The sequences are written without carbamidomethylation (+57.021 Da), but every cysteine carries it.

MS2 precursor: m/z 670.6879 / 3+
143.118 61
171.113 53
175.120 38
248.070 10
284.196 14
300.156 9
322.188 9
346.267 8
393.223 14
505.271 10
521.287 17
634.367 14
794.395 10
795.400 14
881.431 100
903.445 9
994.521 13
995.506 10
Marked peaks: 175.120 (y1 +R), 322.188 (y2 +F), 393.223 (y3 +A), 521.287 (y4 +Q), 634.367 (y5 +I), 794.395 (y6 +C), 881.431 (y7 +S), 994.521 (y8 +L), 171.113 (b2 +AV), 284.196 (b3 +L), 903.445 (b9), 143.118 (a2), 248.070 (int SC), 300.156 (int LEG)
Top candidate: AVLEGTAFNLLSCIQAFR, 99%
Modified residues: only the fixed ones | Elemental formula: C90H144N24O26S | Precursor error: +0.7 ppm | Share of listed intensity explained: 90% | Bond coverage: 11 of 17 | From protein: Xylulokinase (xylB, A0ACD4B4R0) | Location: 373-390 | Measured neutral mass: 2009.042 Da

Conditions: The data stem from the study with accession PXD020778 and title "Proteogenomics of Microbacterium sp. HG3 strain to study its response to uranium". The sample comes from Microbacterium sp. The sample: strain: HG3. The peptides come from proteins digested with trypsin. MS/MS acquired on Q Exactive HF.